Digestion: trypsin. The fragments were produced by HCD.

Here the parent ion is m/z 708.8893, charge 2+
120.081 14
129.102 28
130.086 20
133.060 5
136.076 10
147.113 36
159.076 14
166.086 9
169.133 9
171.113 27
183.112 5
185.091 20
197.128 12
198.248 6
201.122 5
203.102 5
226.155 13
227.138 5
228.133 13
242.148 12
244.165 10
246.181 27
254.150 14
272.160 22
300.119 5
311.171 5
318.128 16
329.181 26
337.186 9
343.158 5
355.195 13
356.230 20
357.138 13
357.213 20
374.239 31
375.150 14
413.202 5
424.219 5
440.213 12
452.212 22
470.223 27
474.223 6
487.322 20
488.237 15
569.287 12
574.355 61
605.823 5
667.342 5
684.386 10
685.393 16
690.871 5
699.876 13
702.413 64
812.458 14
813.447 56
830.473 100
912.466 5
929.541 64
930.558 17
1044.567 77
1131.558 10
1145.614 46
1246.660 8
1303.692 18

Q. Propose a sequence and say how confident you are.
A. LGTTDVQQSIQVK [firm, 99%]

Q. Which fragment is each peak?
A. 129.102 [y1-18], 130.086 [y1-17], 147.113 [y1], 159.076 [internal-GT], 171.113 [b2], 183.112 [internal-SI-18], 185.091 [internal-TT-18], 201.122 [internal-SI], 203.102 [internal-TT], 228.133 [internal-VQ], 242.148 [internal-IQ], 244.165 [a3], 246.181 [y2], 254.150 [b3-18], 272.160 [b3], 300.119 [internal-TTD-18], 311.171 [internal-QSI-18], 318.128 [internal-TTD], 329.181 [internal-QSI], 355.195 [b4-18], 356.230 [y3-18], 357.213 [y3-17], 374.239 [y3], 375.150 [internal-GTTD], 470.223 [b5-18], 487.322 [y4], 488.237 [b5], 569.287 [b6-18], 574.355 [y5], 685.393 [y6-17], 699.876 [parent-18^2], 702.413 [y6], 812.458 [y7-18], 813.447 [y7-17], 830.473 [y7], 929.541 [y8], 1044.567 [y9], 1145.614 [y10], 1246.660 [y11], 1303.692 [y12]